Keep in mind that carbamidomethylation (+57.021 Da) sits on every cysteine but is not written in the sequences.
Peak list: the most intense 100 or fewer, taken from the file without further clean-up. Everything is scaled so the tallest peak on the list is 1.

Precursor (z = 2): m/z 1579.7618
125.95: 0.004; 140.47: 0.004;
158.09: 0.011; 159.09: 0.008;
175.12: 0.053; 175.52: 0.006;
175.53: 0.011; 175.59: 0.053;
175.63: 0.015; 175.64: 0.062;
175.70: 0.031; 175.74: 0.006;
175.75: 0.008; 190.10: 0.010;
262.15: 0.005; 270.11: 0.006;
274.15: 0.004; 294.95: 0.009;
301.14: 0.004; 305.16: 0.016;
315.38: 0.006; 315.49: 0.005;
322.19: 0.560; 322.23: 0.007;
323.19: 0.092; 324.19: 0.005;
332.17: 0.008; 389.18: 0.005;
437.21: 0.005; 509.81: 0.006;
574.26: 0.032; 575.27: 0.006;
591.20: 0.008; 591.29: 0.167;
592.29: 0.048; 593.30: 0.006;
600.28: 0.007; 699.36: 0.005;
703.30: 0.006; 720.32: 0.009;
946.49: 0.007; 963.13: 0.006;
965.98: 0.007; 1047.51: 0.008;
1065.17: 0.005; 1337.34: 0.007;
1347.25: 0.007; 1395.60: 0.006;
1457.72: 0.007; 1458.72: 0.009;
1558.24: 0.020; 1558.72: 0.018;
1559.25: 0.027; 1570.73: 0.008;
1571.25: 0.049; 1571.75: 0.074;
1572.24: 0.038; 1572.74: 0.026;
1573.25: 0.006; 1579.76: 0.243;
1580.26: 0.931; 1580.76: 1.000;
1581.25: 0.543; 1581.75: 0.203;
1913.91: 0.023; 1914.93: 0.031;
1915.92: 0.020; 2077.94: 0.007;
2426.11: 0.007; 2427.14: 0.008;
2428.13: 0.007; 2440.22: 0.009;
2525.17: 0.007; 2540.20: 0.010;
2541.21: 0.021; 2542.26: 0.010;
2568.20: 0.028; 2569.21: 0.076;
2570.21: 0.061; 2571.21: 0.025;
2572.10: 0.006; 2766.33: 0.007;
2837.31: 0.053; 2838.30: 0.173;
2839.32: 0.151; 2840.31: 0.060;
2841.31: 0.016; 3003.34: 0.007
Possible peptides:
#1 VSSGTWVGYQYPGYRGYQYLLEPGDFR [0.90]
Chemical formula: C148H204N36O42; Monoisotopic mass: 3157.4934 Da; Precursor error: +5.0 ppm; Bond coverage: 10 of 26; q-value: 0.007; From protein: Beta-crystallin B1 (CRYBB1, P53674); Protein positions: 188-214; Species: Homo sapiens; Measured neutral mass: 3157.509 Da; Residues the ladder does not order: V1-W6, V7-Q10, P12-R15, G16-Y19, P23-G24
Ion assignments: 158.09 is y1-17, 159.09 is immonium W, 175.12 is y1, 270.11 is internal PGD, 305.16 is y2-17, 322.19 is y2, 323.19 is y2 13C, 324.19 is y2 13C2, 389.18 is internal QYP, 437.21 is y3, 574.26 is y5-17, 575.27 is y5-17 13C, 591.29 is y5, 592.29 is y5 13C, 593.30 is y5 13C2, 600.28 is b6-18, 699.36 is b7-18, 703.30 is y6-17, 720.32 is y6, 946.49 is y8, 965.98 is y16^2, 1047.51 is y17^2, 1457.72 is y12, 1458.72 is y12 13C, 1570.73 is p-18^2, 1571.25 is p-17^2, 1571.75 is p-17^2 13C, 1579.76 is p^2, 1913.91 is y16-17, 2541.21 is y21, 2568.20 is b22, 2569.21 is b22 13C, 2570.21 is b22 13C2, 2571.21 is b22 13C3, 2837.31 is b25, 2838.30 is b25 13C, 2839.32 is b25 13C2, 2840.31 is b25 13C3

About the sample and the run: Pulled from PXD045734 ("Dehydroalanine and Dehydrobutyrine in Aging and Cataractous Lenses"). The analysed material came from Homo sapiens. Lens regions homogenized and split into water-soluble, urea-soluble and urea-insoluble fractions; reduced, alkylated, trypsin-digested, STAGE-tip cleaned; nanoLC C18 90-min gradient, Q Exactive Plus, data-dependent HCD MS/MS. The enzyme used for digestion was trypsin. Fragment ions were generated by HCD.